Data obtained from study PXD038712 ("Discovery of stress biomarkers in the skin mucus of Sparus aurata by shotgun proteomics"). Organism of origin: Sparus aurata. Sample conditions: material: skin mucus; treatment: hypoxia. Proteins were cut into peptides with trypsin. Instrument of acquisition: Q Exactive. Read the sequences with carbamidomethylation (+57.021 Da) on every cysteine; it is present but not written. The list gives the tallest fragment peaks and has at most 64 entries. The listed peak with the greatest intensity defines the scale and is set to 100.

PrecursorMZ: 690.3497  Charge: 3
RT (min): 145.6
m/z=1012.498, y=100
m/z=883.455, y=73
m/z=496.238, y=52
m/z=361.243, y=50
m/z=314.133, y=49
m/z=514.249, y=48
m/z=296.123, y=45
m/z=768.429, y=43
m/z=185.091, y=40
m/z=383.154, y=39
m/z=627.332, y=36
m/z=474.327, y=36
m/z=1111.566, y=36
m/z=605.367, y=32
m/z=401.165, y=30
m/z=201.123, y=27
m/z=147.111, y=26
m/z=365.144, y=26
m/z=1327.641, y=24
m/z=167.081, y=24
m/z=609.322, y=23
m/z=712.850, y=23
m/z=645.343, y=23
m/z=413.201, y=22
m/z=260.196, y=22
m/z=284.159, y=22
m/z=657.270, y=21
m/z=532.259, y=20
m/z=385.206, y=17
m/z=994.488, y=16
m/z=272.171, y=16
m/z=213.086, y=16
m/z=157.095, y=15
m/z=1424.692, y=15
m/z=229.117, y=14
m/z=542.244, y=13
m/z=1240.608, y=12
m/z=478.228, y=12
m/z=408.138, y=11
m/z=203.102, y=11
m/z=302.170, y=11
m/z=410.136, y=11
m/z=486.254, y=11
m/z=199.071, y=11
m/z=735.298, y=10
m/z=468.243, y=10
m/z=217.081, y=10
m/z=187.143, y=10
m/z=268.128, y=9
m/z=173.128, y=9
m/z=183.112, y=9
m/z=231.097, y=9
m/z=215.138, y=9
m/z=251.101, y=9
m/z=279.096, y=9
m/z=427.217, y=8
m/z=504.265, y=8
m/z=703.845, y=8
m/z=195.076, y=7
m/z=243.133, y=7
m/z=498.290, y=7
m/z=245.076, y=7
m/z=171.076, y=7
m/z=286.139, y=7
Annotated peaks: 147.11 y1 +K, 260.20 y2 +L, 361.24 y3 +T, 474.33 y4 +L, 605.37 y5 +M, 768.43 y6 +Y, 883.46 y7 +D, 1012.50 y8 +E, 1111.57 y9 +V, 1240.61 y10 +E, 1327.64 y11 +S, 1424.69 y12 +P, 712.85 y12^2+, 231.10 b2 +ET, 532.26 b5 +TSL, 645.34 b6 +L, 994.49 y8-H2O, 703.85 y12-H2O^2+, 213.09 b2-H2O, 314.13 b3-H2O, 401.17 b4-H2O, 514.25 b5-H2O, 627.33 b6-H2O, 203.10 a2, 504.27 a5, 157.10 PS-CO internal, 167.08 PS-H2O internal, 173.13 SL-CO internal, 183.11 SL-H2O internal, 185.09 PS internal, 187.14 LT-CO internal, 199.07 SE-H2O internal, 201.12 SL internal, 215.14 LT internal, 217.08 SE internal, 229.12 EV internal, 245.08 ED internal, 251.10 DY-CO internal, 279.10 DY internal, 284.16 TSL-H2O internal, 302.17 TSL internal, 408.14 EDY internal, 410.14 DYM internal, 413.20 PSEV internal, 427.22 LPSE internal, 542.24 PSEVE internal, 657.27 PSEVED internal
Putative peptide: ETTSLLPSEVEDYMLTLK - 0.99
Modifications: none | Molecular formula: C91H149N19O33S | Matched intensity: 78% | Cleavages seen: 14 of 17 | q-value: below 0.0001 | Taxon: Sparus aurata